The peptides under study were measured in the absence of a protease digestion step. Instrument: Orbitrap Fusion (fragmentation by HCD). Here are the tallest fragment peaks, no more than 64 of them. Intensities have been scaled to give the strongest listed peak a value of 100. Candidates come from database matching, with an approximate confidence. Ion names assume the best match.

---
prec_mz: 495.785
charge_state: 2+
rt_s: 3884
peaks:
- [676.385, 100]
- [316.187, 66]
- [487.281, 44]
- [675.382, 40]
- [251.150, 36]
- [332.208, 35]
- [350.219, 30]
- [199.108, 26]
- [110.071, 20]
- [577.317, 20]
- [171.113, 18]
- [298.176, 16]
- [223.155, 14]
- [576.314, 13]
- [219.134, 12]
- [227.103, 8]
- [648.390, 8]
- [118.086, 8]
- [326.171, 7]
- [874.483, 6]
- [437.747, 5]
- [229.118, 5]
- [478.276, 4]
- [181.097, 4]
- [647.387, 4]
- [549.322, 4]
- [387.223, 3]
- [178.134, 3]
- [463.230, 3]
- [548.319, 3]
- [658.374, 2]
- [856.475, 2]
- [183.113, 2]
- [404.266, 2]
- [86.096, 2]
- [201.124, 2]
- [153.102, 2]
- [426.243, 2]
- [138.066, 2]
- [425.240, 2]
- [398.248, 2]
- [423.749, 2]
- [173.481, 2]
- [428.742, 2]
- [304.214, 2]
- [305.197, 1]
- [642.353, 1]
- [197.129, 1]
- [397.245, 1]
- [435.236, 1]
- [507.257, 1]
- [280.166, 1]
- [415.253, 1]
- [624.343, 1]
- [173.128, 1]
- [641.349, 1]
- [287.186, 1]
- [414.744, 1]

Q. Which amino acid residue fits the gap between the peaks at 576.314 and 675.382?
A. The observed gap, 99.068, agrees with the residue mass of valine (V), 99.068.

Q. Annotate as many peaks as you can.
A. 118.09: y1 +V | 219.13: y2 +T | 316.19: y3 +P | 415.25: y4 +V | 641.35: y6 +PE | 251.15: b2 +HL | 350.22: b3 +V | 576.31: b5 +PE | 675.38: b6 +V | 201.12: y2-H2O | 298.18: y3-H2O | 397.25: y4-H2O | 332.21: b3-H2O | 223.16: a2 | 548.32: a5 | 647.39: a6 | 171.11: int(PT-CO) | 181.10: int(PT-H2O) | 197.13: int(VP) | 199.11: int(PT) | 227.10: int(PE) | 229.12: int(EV) | 326.17: int(VPE) | 425.24: int(VPEV) | 86.10: immonium L/I | 110.07: immonium H

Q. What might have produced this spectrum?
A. HLVPEVPTV
Estimated confidence: confident
Other contenders: none found

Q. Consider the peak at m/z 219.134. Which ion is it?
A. The peak at m/z 219.134 is assigned to y2, which represents the last 2 residues (TV), charge 1+.

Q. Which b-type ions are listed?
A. b2, b3, b5 and b6.

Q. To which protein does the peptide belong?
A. Zinc finger and BTB domain-containing protein 7B (ZBTB7B, O15156), residues 218 to 226.